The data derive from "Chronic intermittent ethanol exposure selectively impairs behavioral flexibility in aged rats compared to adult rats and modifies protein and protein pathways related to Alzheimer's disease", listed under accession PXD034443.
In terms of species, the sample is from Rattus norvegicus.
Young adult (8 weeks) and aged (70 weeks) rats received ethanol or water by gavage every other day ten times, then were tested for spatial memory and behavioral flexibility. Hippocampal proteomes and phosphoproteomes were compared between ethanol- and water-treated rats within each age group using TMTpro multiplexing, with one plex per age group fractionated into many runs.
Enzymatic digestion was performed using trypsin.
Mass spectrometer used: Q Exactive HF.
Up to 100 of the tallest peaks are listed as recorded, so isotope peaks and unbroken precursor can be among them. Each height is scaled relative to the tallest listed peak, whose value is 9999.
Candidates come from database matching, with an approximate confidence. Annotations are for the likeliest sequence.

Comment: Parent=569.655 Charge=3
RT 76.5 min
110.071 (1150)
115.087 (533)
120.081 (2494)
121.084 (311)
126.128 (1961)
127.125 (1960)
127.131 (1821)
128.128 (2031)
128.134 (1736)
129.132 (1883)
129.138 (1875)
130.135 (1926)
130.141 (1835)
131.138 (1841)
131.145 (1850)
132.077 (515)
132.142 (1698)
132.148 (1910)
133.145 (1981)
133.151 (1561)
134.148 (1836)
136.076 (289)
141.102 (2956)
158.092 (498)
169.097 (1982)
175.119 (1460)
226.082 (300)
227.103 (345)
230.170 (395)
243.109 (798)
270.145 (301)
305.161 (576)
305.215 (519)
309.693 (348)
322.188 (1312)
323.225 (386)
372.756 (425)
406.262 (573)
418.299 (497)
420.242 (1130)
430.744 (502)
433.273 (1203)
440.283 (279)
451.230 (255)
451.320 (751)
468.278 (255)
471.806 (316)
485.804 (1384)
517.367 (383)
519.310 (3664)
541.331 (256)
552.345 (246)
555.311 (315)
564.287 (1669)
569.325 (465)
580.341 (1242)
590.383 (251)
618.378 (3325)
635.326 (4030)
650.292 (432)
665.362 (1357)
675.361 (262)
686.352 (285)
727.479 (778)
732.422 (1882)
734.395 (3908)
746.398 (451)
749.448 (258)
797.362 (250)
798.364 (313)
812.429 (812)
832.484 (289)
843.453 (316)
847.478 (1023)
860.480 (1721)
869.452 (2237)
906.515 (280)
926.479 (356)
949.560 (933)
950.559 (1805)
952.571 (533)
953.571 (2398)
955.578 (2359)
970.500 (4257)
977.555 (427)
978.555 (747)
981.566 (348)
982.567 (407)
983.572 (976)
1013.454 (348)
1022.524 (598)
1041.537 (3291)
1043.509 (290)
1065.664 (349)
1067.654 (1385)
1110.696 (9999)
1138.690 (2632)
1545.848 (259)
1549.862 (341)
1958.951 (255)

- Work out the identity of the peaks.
  120.081  imm F
121.084  imm F+i
126.128  tag reporter
127.125  tag reporter
127.131  tag reporter
128.128  tag reporter
128.134  tag reporter
129.132  tag reporter
129.138  tag reporter
130.135  tag reporter
130.141  tag reporter
131.138  tag reporter
131.145  tag reporter
132.142  tag reporter
132.148  tag reporter
133.145  tag reporter
133.151  tag reporter
134.148  tag reporter
158.092  y(1)-NH3
175.119  y(1)
243.109  internal GGQ
305.161  y(2)-NH3
305.215  intact tag
322.188  y(2)
420.242  b(1)
519.310  b(2)
564.287  y(5)
590.383  a(3)
618.378  b(3)
635.326  y(6)
732.422  b(4)
734.395  y(7)
832.484  a(5)
843.453  b(5)-NH3
847.478  y(8)
860.480  b(5)

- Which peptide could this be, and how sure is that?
  [TMTpro]-DVVNQLVAGGQFR
Match confidence: 0.99

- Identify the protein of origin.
  Synaptophysin (Syp, P07825), residues 2 to 14.

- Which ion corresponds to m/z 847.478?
  The ion observed at m/z 847.478 is y(8). It represents the last 8 residues (LVAGGQFR), charge 1+.

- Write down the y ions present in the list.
  y1, y2, y5, y6, y7 and y8.

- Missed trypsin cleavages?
  Zero.